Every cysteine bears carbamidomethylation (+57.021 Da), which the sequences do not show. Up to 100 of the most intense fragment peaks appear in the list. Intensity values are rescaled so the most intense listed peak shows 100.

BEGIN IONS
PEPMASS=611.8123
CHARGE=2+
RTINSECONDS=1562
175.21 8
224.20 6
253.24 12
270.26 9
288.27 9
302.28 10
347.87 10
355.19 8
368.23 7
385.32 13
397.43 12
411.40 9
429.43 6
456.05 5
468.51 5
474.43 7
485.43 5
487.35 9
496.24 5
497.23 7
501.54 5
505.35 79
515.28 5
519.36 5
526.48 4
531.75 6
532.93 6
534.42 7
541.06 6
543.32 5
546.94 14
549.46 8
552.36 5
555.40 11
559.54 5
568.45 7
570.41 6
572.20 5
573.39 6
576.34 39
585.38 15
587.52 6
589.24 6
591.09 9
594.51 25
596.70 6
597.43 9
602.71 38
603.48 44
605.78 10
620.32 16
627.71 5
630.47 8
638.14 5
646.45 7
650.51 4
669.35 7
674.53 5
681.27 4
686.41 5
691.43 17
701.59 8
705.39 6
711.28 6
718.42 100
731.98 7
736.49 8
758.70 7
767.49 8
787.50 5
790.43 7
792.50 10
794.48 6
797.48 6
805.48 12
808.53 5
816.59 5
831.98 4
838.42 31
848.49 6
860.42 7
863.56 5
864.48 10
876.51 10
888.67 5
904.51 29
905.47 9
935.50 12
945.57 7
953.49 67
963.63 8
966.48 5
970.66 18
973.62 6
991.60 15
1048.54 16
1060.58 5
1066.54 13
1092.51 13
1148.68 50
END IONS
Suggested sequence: LRDFADSVSGR
Reliability: very high
PTMs: none
Elemental formula: C51H83N17O18
Calculated mass: 1221.6102 Da
Explained intensity: 46%
Bonds covered: 10 of 10
Neutral mass: 1221.610 Da
Labelled peaks: 175.21 y1, 253.24 b2-NH3, 270.26 b2, 368.23 b3-NH3, 385.32 b3, 487.35 y5-H2O, 505.35 y5, 515.28 b4-NH3, 555.40 y10^2, 585.38 b5-H2O, 602.71 p-H2O^2, 620.32 y6, 691.43 y7, 718.42 b6, 787.50 b7-H2O, 805.48 b7, 838.42 y8, 876.51 a8, 904.51 b8, 905.47 b8 13C, 935.50 y9-H2O, 953.49 y9, 973.62 b9-H2O, 991.60 b9, 1048.54 b10

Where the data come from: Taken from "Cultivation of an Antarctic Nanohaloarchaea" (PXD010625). The protease used was trypsin. Spectra were acquired on Orbitrap Fusion Lumos. Low-resolution MS/MS; allow 0.5 m/z on fragment masses.